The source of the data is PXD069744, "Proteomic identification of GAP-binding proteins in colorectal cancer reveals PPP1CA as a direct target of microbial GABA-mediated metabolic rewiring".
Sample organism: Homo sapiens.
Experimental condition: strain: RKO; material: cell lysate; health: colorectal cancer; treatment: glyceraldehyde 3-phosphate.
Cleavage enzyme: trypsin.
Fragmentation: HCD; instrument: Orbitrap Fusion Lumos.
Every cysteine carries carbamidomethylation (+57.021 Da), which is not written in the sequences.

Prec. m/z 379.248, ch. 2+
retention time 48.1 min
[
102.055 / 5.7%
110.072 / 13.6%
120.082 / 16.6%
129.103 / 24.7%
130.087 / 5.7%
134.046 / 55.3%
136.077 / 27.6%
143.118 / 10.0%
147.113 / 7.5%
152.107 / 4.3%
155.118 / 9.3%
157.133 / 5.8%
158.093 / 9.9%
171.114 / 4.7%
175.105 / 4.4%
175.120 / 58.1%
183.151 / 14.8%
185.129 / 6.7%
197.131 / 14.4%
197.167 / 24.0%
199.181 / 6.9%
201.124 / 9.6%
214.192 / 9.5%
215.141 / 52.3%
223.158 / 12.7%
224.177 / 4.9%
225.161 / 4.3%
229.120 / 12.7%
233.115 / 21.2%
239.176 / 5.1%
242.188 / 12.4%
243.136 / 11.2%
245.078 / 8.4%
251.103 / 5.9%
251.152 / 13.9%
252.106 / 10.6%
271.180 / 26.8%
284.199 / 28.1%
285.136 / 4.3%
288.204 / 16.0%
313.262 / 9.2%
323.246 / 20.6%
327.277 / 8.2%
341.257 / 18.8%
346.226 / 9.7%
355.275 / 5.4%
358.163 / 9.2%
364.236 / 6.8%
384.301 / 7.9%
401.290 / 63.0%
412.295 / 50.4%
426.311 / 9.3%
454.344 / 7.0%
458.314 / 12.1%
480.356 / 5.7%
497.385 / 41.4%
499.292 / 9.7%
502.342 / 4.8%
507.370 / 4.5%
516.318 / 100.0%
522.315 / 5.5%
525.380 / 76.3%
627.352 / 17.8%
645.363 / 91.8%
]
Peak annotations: {"y1": 134.046, "y2": 233.115, "b2": 242.188, "b3": 341.257, "b4": 412.295, "b5": 525.380, "b2-H2O": 224.177, "b2-NH3": 225.161, "b3-H2O": 323.246, "b5-H2O": 507.370, "a2": 214.192, "a3": 313.262, "a4": 384.301, "a5": 497.385, "int. LVA": 284.199}
Proposed peptides:
- KLVAIVD	0.98
Modifications: none | Chemical formula: C35H64N8O10 | Theoretical neutral mass: 756.4745 Da | Explained intensity: 31% | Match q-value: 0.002 | Measured neutral mass: 756.481 Da | Order not shown by the fragments: K1-L2